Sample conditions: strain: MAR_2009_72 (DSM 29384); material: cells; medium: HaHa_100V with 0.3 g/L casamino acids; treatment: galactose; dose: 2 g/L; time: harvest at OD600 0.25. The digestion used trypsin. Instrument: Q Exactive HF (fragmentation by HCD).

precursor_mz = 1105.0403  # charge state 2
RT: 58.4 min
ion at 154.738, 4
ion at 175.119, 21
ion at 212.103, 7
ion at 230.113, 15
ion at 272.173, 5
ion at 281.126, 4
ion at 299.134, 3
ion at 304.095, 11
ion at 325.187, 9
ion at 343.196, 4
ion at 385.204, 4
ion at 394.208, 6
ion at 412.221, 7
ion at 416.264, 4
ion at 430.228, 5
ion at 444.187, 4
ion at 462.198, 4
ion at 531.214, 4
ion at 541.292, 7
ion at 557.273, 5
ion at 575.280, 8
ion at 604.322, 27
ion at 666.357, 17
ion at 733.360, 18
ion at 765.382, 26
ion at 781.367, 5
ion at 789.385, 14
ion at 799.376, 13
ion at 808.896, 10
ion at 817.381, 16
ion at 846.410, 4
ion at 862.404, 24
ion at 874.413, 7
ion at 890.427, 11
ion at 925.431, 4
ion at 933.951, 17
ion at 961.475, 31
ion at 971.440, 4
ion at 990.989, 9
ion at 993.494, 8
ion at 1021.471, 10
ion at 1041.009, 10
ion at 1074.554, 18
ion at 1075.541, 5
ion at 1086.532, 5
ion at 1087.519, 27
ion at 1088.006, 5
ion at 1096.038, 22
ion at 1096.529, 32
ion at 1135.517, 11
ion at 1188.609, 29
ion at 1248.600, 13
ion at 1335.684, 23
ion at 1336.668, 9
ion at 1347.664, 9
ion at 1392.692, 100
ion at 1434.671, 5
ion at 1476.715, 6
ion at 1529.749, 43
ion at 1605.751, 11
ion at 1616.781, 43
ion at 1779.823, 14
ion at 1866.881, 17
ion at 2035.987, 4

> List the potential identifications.
GATLSYSHGFNIVEEGMQIR (near certain, 99%)

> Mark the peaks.
1392.692  y_12
1616.781  y_14
1529.749  y_13
1096.529  precursor-NH3 2+
961.475  y_8
1188.609  y_10
604.322  y_5
765.382  y_13 2+
862.404  y_7
1335.684  y_11
1096.038  precursor-H2O 2+
175.119  y_1
1074.554  y_9
733.360  y_6
1866.881  y_16
933.951  y_16 2+
817.381  b_8
230.113  b_3
1779.823  y_15
789.385  a_8
1248.600  b_12
799.376  b_8-H2O
890.427  y_15 2+
1135.517  b_11
1605.751  b_15
808.896  y_14 2+
1021.471  b_10
1041.009  y_18 2+
1347.664  b_13
325.187  b_4-H2O
575.280  b_6-H2O
412.221  b_5-H2O
212.103  b_3-H2O
874.413  b_9
1476.715  b_14
430.228  b_5
925.431  y_16-NH3 2+
416.264  y_3
846.410  a_9
343.196  b_4

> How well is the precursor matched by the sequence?
A theoretical m/z of 1105.0390 puts the error at +1.2 ppm.

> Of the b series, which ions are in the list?
b3, b4, b5, b8, b9, b10, b11, b12, b13, b14 and b15.

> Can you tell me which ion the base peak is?
m/z 1392.692 is labelled y_12, which refers to the last 12 residues (GFNIVEEGMQIR), charge 1+.